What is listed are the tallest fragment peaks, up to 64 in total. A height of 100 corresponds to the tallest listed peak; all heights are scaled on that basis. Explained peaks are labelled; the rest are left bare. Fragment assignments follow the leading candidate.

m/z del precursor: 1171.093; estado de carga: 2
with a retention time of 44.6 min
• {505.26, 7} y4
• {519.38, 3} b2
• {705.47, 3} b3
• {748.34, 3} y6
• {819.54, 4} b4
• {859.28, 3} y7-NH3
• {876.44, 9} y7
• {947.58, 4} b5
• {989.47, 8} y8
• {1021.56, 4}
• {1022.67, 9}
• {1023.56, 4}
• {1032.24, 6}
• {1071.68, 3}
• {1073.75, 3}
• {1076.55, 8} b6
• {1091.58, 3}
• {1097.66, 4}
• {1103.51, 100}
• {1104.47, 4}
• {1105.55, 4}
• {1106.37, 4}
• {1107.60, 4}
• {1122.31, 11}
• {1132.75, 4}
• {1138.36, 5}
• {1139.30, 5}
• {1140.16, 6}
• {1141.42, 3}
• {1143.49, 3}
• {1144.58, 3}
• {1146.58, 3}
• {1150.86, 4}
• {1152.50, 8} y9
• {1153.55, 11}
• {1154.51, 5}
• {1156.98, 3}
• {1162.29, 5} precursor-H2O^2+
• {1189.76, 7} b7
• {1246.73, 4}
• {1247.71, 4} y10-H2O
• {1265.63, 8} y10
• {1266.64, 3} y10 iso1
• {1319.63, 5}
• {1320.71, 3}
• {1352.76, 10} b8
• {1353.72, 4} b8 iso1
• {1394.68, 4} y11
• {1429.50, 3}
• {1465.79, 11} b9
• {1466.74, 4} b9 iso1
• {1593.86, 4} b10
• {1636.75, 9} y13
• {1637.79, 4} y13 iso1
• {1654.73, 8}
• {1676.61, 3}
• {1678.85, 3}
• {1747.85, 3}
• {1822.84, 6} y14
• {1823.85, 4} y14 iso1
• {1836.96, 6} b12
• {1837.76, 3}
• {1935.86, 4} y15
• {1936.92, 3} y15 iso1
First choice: [TMTpro]-TLWNQELYIQQDNSER
Match probability: 99%
Formula: C96[13C]7H158N26[15N]2O34 | Calculated mass: 2340.1671 Da | Cleavages seen: 11 of 15 | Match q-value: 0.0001 | Precursor neutral mass: 2340.171 Da

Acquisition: The origin of the sample is Homo sapiens. Recorded for this sample: strain: HEK293T; material: cultured cells; extract: AHA-labelled newly synthesized proteins, streptavidin enrichment. The protease used was trypsin. Acquisition details: instrument Orbitrap Fusion Lumos, fragmentation CID. Fragment masses are of low resolution, good to about 0.5 m/z.